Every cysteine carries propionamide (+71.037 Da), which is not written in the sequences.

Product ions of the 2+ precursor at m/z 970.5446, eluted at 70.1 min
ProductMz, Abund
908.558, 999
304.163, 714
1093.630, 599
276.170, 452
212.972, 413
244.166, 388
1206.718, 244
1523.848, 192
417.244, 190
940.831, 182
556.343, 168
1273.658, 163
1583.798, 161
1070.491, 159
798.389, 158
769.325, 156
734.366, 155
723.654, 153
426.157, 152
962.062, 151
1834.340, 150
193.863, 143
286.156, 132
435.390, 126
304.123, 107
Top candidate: W(kyn)LISTELGQPAAIVVNPK (40%)
Neutral mass: 1939.075 Da
Matched peaks: {"y2+ +PK": 244.166, "y5+ +VVN": 556.343, "y9+": 908.558, "y11+ +GQ": 1093.630, "y12+ +L": 1206.718, "y15+ +STE": 1523.848, "b2+ +W(kyn)L": 304.163, "b3+ +I": 417.244, "b6+ +STE": 734.366, "b2-H2O+": 286.156, "a2+": 276.170}

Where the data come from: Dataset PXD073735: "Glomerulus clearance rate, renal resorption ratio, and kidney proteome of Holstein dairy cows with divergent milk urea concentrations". The sample was obtained from Bos taurus. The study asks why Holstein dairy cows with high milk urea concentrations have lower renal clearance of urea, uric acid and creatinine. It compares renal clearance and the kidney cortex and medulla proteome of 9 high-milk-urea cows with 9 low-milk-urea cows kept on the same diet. Conditions of this sample: strain: German Holstein; material: kidney cortex and medulla; medium: total mixed ration, 15% crude protein. Proteolysis: trypsin. MS used: Q Exactive HF.